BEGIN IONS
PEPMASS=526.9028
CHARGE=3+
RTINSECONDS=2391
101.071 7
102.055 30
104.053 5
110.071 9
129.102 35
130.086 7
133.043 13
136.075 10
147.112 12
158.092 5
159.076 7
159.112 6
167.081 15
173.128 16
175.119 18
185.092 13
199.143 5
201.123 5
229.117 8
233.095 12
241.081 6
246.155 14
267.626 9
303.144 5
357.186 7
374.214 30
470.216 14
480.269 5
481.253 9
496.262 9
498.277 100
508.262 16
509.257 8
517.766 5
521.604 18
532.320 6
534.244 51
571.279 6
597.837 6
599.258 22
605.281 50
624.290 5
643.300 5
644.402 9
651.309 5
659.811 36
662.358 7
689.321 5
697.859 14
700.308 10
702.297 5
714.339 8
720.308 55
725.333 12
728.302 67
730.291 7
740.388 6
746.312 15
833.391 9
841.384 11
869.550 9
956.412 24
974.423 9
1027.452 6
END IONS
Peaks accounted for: 101.071 [imm. Q]; 102.055 [a1]; 104.053 [imm. M]; 133.043 [imm. C(cam)]; 158.092 [y1-NH3]; 175.119 [y1]; 201.123 [internal LD-CO]; 229.117 [internal LD]; 233.095 [a2]; 246.155 [y2]; 267.626 [y4 2+]; 303.144 [y5 2+]; 357.186 [y3-NH3]; 374.214 [y3]; 470.216 [b4-H2O]; 534.244 [y4]; 599.258 [b5-H2O]; 605.281 [y5]; 624.290 [y10 2+]; 659.811 [y11 2+]; 702.297 [y6-H2O]; 720.308 [y6]; 725.333 [y12 2+]; 728.302 [b6-H2O]; 746.312 [b6]; 833.391 [y7]; 841.384 [b7-H2O]; 956.412 [b8-H2O]; 974.423 [b8]; 1027.452 [b9-H2O]
Sequence: EMAREELDAC(+57.02)QAR 99%
Matched intensity: 57% | Bonds covered: 10 of 12 | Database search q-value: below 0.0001 | Source protein: Peptide chain release factor 1 (prfA, A0A412XTP8) | Observed mass: 1577.687 Da | Order not fixed by the main ion series: R4-E6

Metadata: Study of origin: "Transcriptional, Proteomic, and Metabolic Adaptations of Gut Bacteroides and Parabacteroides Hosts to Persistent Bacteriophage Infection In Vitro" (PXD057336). Enzyme: trypsin. Instrument: Orbitrap Exploris 480 (fragmentation by HCD).